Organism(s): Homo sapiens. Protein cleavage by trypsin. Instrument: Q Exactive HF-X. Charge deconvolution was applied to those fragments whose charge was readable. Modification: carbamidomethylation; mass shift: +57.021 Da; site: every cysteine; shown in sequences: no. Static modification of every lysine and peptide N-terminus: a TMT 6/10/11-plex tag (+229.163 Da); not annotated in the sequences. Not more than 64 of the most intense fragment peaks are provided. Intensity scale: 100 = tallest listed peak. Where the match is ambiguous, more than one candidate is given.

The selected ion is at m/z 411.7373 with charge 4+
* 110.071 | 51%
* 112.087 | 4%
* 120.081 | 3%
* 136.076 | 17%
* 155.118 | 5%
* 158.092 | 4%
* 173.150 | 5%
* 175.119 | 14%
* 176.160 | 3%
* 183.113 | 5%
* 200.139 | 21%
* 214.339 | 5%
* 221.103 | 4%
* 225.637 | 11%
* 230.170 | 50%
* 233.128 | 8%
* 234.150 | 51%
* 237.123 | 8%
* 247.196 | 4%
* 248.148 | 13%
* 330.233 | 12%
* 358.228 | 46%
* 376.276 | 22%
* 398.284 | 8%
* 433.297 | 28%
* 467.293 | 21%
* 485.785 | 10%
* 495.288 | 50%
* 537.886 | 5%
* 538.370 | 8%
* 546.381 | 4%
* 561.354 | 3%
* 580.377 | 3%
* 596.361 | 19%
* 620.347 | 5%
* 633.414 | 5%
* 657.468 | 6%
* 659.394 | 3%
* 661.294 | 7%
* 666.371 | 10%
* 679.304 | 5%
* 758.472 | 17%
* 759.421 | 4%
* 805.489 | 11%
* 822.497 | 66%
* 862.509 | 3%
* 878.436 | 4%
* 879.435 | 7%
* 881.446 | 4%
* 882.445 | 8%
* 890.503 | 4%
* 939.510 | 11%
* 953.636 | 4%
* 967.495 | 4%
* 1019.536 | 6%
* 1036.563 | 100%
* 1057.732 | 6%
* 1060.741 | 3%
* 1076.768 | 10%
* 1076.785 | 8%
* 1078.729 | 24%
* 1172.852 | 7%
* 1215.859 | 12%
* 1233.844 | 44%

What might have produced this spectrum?
1. QHIPYREDK, very high

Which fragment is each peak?
376.28,y1
620.35,y3
939.51,y5
1036.56,y6
358.23,b1
495.29,b2
248.15,b2^2
759.42,y4-NH3
1019.54,y6-NH3
330.23,a1
467.29,a2
580.38,a3
661.29,internal PYRED
110.07,immonium H
112.09,immonium R-NH3
136.08,immonium Y
230.17,whole tag

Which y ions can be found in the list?
y1, y3, y5 and y6.

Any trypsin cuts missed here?
Cleavage was missed after R6, for a total of 1.

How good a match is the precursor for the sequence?
Expected m/z 411.7372; deviation +0.2 ppm.